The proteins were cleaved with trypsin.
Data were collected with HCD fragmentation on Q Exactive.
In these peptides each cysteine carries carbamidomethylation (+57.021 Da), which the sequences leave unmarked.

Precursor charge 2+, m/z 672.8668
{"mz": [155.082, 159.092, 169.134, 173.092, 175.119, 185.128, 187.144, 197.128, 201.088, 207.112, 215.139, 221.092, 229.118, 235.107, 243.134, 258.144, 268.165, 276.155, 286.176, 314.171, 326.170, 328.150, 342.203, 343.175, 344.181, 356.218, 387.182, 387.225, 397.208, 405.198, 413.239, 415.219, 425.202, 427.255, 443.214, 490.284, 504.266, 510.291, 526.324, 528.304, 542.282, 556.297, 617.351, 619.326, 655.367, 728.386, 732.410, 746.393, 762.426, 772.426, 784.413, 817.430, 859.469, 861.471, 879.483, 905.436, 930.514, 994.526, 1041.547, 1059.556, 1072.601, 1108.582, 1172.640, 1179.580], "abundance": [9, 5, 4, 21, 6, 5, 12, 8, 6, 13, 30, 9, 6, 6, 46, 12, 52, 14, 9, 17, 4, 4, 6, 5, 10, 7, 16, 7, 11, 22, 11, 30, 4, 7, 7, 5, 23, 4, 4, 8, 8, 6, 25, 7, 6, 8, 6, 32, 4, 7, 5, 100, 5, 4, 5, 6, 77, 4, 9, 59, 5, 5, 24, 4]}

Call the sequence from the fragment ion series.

Precursor neutral mass is 1343.719 Da (m/z 672.8668, charge state 2+).

y ions read from the C-terminal end; the starting point is water plus a proton (19.018):
y2 276.155: +257.137 = maybe E + K, or R + T; order not shown
y3 405.198: +129.043 = E
y4 504.266: +99.068 = V
y5 617.351: +113.085 = L/I
y6 746.393: +129.042 = E
y7 817.430: +71.037 = A
y8 930.514: +113.084 = L/I
y9 1059.556: +129.042 = E
y10 1172.640: +113.084 = L/I
Whole peptide (MH+) minus the last y ion: 172.09 = maybe A + T; order not shown

Series: b; read from: N-terminus; start: a proton (1.007):
b2 173.092: +172.085 = maybe A + T; order not shown
b3 286.176: +113.084 = L/I
b4 415.219: +129.043 = E
b5 528.304: +113.085 = L/I
b7 728.386: +200.082 = maybe A + E; order not shown

So far the sequence reads <172.085>LELAELVE<257.137>, with masses in place of the unread parts. L stands for leucine or isoleucine, which have the same mass.

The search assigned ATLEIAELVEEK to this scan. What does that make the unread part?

AT weighs 172.085, for the gap of 172.085.
EK weighs 257.138, for the gap of 257.137.
Peptide mass: 1343.718 Da (calculated).

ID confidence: almost certain
Fragment ions:
155.082,b2-H2O
173.092,b2
185.128,internal IA
187.144,internal TL-CO
197.128,internal TL-H2O
201.088,internal AE
215.139,internal TL
229.118,internal VE
243.134,internal LE
258.144,y2-H2O
268.165,b3-H2O
276.155,y2
286.176,b3
314.171,internal EIA
326.170,internal TLE-H2O
342.203,internal ELV
344.181,internal TLE
356.218,internal LEI
387.225,a4
397.208,b4-H2O
405.198,y3
413.239,internal AELV
415.219,b4
427.255,internal LEIA
443.214,internal EIAE
504.266,y4
510.291,b5-H2O
528.304,b5
617.351,y5
728.386,b7
746.393,y6
817.430,y7
930.514,y8
1041.547,y9-H2O
1059.556,y9
1172.640,y10
Likely co-fragmented peptide: YGENFLETLEK, charge 2, m/z 671.83; its peaks: b2 221.092, y4 490.284, y5 619.326, y6 732.410, y7 879.483